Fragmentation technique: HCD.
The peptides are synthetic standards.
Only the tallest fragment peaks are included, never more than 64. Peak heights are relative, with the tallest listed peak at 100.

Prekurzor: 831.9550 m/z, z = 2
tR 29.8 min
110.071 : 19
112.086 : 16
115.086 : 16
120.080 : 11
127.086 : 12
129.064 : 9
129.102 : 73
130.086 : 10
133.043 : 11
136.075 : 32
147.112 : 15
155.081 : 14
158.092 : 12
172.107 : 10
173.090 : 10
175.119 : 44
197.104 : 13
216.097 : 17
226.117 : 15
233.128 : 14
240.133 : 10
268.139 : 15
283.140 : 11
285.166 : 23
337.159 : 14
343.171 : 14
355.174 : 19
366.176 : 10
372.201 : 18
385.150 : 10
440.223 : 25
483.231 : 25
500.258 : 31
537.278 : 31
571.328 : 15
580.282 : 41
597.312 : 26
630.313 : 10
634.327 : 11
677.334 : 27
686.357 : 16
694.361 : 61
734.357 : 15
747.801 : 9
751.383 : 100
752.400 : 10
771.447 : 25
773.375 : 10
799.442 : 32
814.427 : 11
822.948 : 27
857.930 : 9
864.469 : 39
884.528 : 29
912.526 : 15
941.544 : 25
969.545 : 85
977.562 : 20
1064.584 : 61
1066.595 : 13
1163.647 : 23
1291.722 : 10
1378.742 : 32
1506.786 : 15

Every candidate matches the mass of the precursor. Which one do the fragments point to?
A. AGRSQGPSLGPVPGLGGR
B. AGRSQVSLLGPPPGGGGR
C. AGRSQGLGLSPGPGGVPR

B. Totals of matched b and y ions: 8 for A, 19 for B and 8 for C.

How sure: 0.99
Assigned peaks: immonium R-NH3 (112.086), int. GP-CO (127.086), b2 (129.064), int. GP (155.081), y1-NH3 (158.092), y1 (175.119), int. SQ (216.097), b3-NH3 (268.139), b3 (285.166), b4-NH3 (355.174), int. PPGGG (366.176), b4 (372.201), b5-NH3 (483.231), b5 (500.258), y7-NH3 (580.282), y7 (597.312), y8-NH3 (677.334), b7 (686.357), y8 (694.361), y9-NH3 (734.357), y9 (751.383), a8 (771.447), b8 (799.442), prec-H2O²⁺ (822.948), y10 (864.469), a9 (884.528), b9 (912.526), b10 (969.545), y11 (977.562), y12 (1064.584), b11 (1066.595), b12 (1163.647), y14 (1291.722), y15 (1378.742)